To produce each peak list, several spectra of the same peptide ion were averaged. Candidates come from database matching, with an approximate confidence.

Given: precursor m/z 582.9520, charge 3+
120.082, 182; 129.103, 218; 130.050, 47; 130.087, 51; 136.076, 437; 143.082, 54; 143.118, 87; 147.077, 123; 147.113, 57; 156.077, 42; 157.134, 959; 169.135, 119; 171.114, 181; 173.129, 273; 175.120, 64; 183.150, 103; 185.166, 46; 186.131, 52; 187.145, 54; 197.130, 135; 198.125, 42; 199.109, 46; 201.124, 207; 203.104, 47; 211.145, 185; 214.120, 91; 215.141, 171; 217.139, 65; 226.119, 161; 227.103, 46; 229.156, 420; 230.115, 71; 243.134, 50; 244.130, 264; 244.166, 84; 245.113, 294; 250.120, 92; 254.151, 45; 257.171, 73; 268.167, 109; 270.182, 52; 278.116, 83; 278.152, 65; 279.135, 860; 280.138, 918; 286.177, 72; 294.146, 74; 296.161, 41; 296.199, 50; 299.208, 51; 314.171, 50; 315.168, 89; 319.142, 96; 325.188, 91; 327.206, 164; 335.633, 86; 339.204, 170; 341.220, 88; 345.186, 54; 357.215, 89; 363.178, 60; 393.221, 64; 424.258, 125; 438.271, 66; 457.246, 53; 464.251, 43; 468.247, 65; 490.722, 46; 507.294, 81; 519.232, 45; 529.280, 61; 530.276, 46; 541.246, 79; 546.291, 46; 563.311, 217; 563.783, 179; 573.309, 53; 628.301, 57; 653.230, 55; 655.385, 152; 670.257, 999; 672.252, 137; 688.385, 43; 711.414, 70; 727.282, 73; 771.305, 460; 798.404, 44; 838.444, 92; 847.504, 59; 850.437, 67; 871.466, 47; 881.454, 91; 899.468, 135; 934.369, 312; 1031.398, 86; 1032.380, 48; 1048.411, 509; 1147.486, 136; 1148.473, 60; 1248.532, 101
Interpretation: ALAAITVNYTPC[Carbamidomethyl]GHCR
Assignment confidence: 0.60
Peak labels: 136.076 [immonium Y] | 157.134 [a2] | 175.120 [y1] | 299.208 [a4] | 327.206 [b4] | 899.468 [b9-18]

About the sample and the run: The origin of the sample is Escherichia coli. Fragmentation technique: HCD.